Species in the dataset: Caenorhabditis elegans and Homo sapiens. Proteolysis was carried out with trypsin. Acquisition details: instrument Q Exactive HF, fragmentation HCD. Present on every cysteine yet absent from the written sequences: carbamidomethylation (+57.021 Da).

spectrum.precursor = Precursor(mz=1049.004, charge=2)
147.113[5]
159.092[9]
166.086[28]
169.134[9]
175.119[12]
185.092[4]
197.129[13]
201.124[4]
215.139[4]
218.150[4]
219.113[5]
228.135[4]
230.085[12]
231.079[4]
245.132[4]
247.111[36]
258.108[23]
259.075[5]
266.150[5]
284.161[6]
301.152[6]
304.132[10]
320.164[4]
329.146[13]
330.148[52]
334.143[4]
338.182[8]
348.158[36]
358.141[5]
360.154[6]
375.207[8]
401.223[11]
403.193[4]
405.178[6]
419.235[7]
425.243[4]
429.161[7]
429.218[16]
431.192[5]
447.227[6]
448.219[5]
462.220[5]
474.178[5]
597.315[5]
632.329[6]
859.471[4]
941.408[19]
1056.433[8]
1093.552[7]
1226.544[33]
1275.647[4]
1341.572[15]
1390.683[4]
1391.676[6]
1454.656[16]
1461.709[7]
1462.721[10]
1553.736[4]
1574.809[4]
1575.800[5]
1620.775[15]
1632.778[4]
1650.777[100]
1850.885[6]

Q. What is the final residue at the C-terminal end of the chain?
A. Arginine, written R.

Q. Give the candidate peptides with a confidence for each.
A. VM(ox)TVPVIDGIDSNSWEYR, 0.99

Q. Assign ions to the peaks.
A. y1 (175.119), y2 (338.182), y7 (941.408), y8 (1056.433), y10 (1226.544), y11 (1341.572), y12 (1454.656), y13 (1553.736), y14 (1650.777), y16 (1850.885), b2 (247.111), b3 (348.158), b4 (447.227), y14-H2O (1632.778), b3-CH4SO (284.161), b3-H2O (330.148), b4-H2O (429.218), a2 (219.113), a3 (320.164), a4 (419.235), int(VP-CO) (169.134), int(VP) (197.129), int(TV) (201.124), int(PVID) (425.243), imm W (159.092)

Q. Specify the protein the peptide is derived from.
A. Probable N-acetylgalactosaminyltransferase 7 (gly-7, O61397, Caenorhabditis elegans), residues 272 to 289.

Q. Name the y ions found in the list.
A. y1, y2, y7, y8, y10, y11, y12, y13, y14 and y16.